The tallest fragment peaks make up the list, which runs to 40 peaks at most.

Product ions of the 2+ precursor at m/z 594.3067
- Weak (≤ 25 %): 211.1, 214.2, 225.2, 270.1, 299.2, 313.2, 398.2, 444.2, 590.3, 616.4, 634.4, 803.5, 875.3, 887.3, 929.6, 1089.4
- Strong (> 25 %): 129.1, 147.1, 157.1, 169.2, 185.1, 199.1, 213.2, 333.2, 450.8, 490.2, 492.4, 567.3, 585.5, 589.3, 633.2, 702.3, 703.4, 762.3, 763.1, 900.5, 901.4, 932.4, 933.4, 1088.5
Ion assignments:
  147.1 y1
  333.2 y2
  633.2 y5
  762.3 y6
  875.3 y7
  932.4 y8
  1088.5 y10
  157.1 b2
  313.2 b4
  444.2 y3-NH3
  129.1 a2
  398.2 a5
  585.5 prec-H2O 2+
  634.4 y5 isotope
  763.1 y6 isotope
  933.4 y8 isotope
  1089.4 y10 isotope
Likeliest peptide: VGVGIEGDQWK
Estimated probability: 99%
Not ruled out: none
Error: +0.5 ppm
Bonds covered: 8 of 10
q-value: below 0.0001
Neutral mass: 1186.599 Da
Order taken from the database: G7-Q9

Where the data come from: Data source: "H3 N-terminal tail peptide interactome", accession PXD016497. This one is from Xenopus laevis. Experimental condition: material: egg extract; extract: biotinylated H3.3 N-terminal tail peptide pull-down, streptavidin beads. Cleaved with trypsin. The peptide ions were fragmented by HCD; the mass spectrometer was Orbitrap Fusion. Fragments were measured at unit resolution, so match them within 0.5 m/z.